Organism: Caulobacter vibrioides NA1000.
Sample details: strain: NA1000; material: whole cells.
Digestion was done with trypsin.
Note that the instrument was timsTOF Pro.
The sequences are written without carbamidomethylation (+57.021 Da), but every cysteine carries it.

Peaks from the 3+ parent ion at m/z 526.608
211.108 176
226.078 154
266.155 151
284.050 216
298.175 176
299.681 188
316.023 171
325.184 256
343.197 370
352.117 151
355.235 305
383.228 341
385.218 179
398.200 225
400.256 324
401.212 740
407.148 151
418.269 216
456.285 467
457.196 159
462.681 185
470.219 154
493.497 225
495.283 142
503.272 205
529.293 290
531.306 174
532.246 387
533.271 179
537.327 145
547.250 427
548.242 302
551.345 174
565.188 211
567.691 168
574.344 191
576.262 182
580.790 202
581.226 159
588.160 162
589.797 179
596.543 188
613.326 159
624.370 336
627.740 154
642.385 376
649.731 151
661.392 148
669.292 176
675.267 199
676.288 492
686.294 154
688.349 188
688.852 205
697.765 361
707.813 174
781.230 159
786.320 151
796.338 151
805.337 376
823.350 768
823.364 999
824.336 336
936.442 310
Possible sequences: {"SVLTQIIFEEENR": "90%"}
PTMs: none
Formula: C69H112N18O24
Theoretical neutral mass: 1576.8097 Da
Bond coverage: 5 of 12
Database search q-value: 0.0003
Protein match: Methyl-accepting chemotaxis protein (CCNA_00543, A0A0H3C4X3)
Organism: Caulobacter vibrioides
Observed mass: 1576.802 Da
Explained peaks: y4 (547.250) | y5 +E (676.288) | y6 +F (823.364) | y7 +I (936.442) | b5 (529.293) | b6 +I (642.385) | y6-H2O (805.337) | y9-NH3^2+ (580.790) | b4-H2O (383.228) | b6-H2O (624.370) | int. LTQ (343.197) | int. QII (355.235) | int. LTQI (456.285)